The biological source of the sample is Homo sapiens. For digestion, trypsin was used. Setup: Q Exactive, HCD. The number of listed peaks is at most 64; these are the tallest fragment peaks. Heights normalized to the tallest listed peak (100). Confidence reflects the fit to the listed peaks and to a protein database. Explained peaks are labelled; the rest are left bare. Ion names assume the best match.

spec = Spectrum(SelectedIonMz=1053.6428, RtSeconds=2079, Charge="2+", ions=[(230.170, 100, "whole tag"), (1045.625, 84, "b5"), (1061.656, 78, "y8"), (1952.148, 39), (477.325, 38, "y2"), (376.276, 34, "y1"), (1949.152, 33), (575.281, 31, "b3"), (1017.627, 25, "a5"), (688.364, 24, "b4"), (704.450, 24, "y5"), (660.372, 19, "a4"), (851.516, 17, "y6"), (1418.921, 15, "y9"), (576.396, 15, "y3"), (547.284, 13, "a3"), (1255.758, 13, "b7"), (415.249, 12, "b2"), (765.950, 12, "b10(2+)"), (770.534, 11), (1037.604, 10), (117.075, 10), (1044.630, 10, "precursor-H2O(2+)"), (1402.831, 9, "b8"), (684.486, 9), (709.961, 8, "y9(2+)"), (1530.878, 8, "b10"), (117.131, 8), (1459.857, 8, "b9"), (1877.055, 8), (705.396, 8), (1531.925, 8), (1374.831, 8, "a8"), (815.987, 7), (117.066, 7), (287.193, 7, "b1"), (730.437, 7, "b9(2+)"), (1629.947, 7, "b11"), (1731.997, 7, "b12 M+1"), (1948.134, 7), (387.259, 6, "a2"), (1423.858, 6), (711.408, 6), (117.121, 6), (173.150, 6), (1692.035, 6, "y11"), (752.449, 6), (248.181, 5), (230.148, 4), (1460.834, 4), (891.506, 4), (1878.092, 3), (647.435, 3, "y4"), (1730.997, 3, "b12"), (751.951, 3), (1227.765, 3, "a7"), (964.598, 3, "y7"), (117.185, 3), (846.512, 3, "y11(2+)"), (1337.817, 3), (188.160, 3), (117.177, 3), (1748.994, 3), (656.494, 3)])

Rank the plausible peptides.
[TMT6plex]-GQC[Carbamidomethyl]IK[TMT6plex]PLFGAVTK[TMT6plex] (confidence 0.99)

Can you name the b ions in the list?
b1, b2, b3, b4, b5, b7, b8, b9, b10, b11 and b12.

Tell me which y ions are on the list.
y1, y2, y3, y4, y5, y6, y7, y8, y9 and y11.